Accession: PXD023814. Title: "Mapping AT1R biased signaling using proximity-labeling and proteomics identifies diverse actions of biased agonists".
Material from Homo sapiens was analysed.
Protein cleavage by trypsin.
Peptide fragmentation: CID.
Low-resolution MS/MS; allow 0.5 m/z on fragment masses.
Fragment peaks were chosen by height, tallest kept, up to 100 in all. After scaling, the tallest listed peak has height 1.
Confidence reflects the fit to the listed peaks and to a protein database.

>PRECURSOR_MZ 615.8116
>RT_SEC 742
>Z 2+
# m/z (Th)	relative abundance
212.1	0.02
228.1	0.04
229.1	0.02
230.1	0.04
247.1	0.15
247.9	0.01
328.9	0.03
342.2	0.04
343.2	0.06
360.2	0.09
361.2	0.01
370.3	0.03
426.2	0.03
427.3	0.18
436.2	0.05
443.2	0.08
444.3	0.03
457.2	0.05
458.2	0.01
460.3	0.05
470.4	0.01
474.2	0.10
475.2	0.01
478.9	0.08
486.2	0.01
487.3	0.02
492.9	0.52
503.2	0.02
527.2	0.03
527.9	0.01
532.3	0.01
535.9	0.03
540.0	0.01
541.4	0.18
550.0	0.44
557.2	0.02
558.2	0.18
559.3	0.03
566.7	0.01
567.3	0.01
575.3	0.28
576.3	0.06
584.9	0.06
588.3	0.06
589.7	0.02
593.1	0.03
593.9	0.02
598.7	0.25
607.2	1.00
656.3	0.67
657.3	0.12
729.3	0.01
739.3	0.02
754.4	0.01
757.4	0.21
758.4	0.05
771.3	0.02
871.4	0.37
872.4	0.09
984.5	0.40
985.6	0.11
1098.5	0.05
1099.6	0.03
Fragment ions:
m/z 607.2: parent-H2O²⁺
m/z 656.3: b4
m/z 984.5: b7
m/z 871.4: b6
m/z 575.3: y5
m/z 757.4: b5
m/z 558.2: y5-NH3
m/z 247.1: y2
m/z 985.6: b7 isotope
m/z 474.2: y4
m/z 360.2: y3
m/z 872.4: b6 isotope
m/z 343.2: y3-NH3
m/z 576.3: y5 isotope
m/z 457.2: y4-NH3
m/z 1098.5: b8
m/z 460.3: b2
m/z 758.4: b5 isotope
m/z 230.1: y2-NH3
m/z 342.2: y3-H2O
m/z 1099.6: b8 isotope
m/z 559.3: y5-NH3 isotope
m/z 771.3: y7
m/z 739.3: b5-H2O
m/z 475.2: y4 isotope
m/z 361.2: y3 isotope
m/z 458.2: y4-NH3 isotope
Sequence: (+229.16)-DDPVTNLNN, probability 0.99
PTMs: a TMT 6/10/11-plex tag on the N-terminus
Molecular formula: C48[13C]4H84N13[15N]O20
Intensity explained: 62%
Backbone bonds with an ion: 6 of 8
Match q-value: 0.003
From protein: Alpha-actinin-4 (ACTN4, O43707)
Residues: 218-226
Observed mass: 1229.609 Da
Termini: one end was not made by the enzyme
Order taken from the database: D1-D2, P3-V4